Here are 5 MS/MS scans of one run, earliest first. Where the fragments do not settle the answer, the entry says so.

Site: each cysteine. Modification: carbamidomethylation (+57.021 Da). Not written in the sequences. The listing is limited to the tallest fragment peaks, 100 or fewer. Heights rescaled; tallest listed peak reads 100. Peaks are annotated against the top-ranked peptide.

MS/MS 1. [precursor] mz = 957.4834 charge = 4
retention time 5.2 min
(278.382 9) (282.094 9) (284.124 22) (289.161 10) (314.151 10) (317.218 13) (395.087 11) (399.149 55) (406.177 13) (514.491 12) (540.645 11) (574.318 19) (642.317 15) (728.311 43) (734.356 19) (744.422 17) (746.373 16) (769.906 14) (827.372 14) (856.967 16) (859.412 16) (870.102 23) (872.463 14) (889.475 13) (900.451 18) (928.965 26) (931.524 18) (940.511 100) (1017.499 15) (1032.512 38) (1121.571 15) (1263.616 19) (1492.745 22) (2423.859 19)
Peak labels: -
Peptide call: unassigned

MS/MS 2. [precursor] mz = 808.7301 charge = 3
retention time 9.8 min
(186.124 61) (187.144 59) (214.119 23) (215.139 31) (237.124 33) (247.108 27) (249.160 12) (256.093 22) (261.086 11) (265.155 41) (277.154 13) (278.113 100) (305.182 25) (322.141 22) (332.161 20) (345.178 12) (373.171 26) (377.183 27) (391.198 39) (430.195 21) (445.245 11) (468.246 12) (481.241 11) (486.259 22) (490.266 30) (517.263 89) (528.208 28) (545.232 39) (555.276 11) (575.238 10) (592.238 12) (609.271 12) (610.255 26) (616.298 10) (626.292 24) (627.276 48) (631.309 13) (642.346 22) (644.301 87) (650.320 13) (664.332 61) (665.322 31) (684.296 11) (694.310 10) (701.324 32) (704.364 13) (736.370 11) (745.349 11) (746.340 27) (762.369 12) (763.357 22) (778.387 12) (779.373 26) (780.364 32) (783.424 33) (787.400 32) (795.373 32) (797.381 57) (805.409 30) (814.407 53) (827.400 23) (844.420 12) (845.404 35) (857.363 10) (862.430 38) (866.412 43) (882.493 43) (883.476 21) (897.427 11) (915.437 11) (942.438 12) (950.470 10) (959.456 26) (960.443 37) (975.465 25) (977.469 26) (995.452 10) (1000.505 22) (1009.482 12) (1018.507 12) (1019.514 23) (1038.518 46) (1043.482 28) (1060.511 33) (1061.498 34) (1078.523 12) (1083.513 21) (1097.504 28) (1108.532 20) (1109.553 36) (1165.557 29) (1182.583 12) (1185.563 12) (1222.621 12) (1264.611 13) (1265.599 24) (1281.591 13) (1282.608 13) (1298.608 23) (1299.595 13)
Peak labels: -
Peptide call: unassigned

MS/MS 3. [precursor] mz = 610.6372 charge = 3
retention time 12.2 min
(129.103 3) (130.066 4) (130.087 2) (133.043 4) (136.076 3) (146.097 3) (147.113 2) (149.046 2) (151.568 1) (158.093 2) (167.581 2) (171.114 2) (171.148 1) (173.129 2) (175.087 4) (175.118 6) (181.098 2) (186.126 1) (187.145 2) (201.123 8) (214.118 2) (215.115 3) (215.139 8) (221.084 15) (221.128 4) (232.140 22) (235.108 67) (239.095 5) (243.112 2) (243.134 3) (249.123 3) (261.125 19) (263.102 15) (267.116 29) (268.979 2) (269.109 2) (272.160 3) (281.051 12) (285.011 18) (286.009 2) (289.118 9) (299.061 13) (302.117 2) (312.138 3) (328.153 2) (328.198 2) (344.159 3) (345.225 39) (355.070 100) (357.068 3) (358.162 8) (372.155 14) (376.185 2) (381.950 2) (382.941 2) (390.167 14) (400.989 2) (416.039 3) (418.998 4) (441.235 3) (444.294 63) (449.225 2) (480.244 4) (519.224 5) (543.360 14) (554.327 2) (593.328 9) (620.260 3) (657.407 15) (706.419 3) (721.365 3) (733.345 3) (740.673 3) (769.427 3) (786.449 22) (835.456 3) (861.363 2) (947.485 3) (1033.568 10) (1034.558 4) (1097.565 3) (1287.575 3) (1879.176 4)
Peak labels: -
Peptide call: not identified

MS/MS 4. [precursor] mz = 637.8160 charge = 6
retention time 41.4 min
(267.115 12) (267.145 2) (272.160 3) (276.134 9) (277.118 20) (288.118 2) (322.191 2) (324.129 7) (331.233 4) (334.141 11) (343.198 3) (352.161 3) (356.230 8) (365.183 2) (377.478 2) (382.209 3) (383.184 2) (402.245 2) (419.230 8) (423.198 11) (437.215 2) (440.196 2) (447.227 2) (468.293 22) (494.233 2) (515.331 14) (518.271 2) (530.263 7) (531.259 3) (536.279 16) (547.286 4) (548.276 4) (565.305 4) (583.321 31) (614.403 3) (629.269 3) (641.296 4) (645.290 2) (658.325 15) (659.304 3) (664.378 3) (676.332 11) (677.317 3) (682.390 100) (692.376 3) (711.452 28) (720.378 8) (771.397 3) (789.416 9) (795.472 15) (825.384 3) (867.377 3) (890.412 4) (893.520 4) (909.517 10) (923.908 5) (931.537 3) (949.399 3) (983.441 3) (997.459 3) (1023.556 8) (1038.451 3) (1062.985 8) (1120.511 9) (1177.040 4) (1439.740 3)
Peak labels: -
Peptide call: no peptide assigned

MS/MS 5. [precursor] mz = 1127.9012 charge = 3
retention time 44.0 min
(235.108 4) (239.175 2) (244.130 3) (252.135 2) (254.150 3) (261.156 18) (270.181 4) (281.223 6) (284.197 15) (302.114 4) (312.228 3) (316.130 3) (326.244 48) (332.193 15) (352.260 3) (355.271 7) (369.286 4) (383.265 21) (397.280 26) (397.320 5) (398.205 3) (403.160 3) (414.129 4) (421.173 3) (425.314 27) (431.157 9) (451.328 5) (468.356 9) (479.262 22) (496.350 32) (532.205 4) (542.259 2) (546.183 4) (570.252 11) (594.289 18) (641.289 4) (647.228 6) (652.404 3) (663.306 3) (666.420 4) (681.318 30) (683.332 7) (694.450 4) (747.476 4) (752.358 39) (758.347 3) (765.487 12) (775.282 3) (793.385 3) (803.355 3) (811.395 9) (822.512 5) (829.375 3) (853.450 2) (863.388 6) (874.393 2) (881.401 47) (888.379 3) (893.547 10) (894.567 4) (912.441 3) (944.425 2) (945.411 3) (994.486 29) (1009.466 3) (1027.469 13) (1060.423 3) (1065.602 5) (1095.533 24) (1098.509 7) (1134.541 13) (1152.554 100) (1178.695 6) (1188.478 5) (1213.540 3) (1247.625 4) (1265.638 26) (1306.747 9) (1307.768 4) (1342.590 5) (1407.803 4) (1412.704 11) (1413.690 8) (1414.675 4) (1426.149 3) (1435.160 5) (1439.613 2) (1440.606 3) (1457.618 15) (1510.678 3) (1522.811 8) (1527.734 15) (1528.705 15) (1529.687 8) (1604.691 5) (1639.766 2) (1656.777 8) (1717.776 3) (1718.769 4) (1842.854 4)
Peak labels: -
Peptide call: unassigned

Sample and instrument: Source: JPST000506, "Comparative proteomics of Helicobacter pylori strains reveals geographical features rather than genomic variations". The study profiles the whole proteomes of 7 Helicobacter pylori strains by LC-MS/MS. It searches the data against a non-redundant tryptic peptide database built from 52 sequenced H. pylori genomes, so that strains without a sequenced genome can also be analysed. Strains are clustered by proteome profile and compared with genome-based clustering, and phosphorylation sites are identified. Sample conditions: organism: Helicobacter pylori. Proteins were subjected to digestion with trypsin.